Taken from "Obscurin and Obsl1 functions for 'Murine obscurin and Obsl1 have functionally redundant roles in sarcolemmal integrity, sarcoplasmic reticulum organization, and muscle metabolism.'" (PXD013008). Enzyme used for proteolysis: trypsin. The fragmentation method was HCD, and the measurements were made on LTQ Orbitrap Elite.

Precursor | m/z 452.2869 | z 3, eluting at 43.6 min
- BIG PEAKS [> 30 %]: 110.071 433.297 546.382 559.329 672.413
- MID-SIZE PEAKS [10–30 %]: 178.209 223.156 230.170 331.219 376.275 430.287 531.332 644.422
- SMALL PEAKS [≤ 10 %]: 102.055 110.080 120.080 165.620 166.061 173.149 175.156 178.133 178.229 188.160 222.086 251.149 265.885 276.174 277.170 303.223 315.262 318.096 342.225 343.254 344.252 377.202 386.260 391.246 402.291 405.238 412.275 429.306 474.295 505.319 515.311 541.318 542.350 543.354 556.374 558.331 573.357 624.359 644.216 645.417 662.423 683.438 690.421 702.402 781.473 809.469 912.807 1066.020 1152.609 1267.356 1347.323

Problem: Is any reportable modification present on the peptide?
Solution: Yes, the peptide is modified: a TMT 6/10/11-plex tag on the N-terminus and a TMT 6/10/11-plex tag on K8.

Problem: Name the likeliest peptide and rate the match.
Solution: (tmt)-TVELHIGK(tmt)
P(correct): 0.99

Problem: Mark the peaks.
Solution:
376.28: y1
433.30: y2
546.38: y3
683.44: y4
342.23: y4²⁺
331.22: b1
430.29: b2
559.33: b3
672.41: b4
809.47: b5
405.24: b5²⁺
412.28: b2-H2O
541.32: b3-H2O
303.22: a1
402.29: a2
531.33: a3
644.42: a4
781.47: a5
223.16: internal-LH-CO
251.15: internal-LH
102.06: imm. E
110.07: imm. H
230.17: tag ion

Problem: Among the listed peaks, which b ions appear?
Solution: b1, b2, b3, b4 and b5.

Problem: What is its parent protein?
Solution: Myosin-binding protein C, fast-type (Mybpc2, Q5XKE0), residues 114 to 121.